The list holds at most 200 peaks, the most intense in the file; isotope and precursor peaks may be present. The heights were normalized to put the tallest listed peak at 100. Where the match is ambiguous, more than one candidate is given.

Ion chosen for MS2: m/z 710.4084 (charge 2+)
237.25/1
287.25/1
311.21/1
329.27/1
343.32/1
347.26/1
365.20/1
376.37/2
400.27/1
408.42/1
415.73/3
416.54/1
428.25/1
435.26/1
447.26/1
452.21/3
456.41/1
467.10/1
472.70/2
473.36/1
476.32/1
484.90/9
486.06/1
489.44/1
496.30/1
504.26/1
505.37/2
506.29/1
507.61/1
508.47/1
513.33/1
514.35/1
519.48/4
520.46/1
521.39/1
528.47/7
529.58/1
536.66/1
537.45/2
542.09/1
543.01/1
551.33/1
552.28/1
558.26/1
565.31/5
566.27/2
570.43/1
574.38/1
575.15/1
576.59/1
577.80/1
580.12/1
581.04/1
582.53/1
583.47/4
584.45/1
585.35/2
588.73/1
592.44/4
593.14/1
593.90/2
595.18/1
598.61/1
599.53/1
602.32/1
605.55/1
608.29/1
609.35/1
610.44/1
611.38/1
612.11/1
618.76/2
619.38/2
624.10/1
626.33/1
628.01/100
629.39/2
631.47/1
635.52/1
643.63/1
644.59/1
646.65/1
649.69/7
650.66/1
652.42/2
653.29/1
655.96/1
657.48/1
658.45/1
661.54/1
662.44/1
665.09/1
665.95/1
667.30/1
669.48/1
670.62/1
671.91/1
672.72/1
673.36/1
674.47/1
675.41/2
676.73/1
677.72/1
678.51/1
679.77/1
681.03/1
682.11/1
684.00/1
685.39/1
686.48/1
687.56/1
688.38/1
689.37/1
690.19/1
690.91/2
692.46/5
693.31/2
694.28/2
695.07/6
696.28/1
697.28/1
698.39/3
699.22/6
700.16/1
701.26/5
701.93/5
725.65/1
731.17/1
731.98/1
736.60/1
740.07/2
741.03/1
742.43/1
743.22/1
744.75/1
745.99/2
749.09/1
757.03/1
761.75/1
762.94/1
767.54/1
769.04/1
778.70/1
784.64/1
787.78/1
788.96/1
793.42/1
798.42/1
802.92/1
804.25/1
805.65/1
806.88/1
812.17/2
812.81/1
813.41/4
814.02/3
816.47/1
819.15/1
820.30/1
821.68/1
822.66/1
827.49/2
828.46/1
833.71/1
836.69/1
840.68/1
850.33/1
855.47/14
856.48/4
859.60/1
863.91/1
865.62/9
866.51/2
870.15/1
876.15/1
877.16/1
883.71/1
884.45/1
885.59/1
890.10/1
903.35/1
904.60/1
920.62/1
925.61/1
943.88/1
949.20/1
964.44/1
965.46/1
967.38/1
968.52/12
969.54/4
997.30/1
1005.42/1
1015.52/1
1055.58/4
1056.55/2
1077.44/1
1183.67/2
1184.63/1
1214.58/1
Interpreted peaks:
| m/z | ion |
|---|---|
| 452.21 | y4 |
| 565.31 | y5 |
| 566.27 | y5 isotope |
| 855.47 | b6 |
| 856.48 | b6 isotope |
| 968.52 | b7 |
| 969.54 | b7 isotope |
| 1055.58 | b8 |
| 1056.55 | b8 isotope |
Proposed sequence: [+229.1629]-LINDGILSQAF, probability 0.99
Precursor error: +3.5 ppm; Share of listed intensity explained: 13%; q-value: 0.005; From protein: Diacylglycerol lipase-beta (DAGLB, Q8NCG7); Location: 419-429; Species: Homo sapiens; Neutral mass: 1418.802 Da; Specificity: one end was not made by the enzyme; Order taken from the database: L1-I6, Q9-F11

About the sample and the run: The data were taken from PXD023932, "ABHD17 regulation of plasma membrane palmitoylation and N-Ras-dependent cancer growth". In terms of species, the sample is from Homo sapiens. Recorded for this sample: strain: OCI-AML3; material: cells. Digestion protease: trypsin. For these spectra the fragmentation method was CID. Fragment tolerance: 0.5 m/z.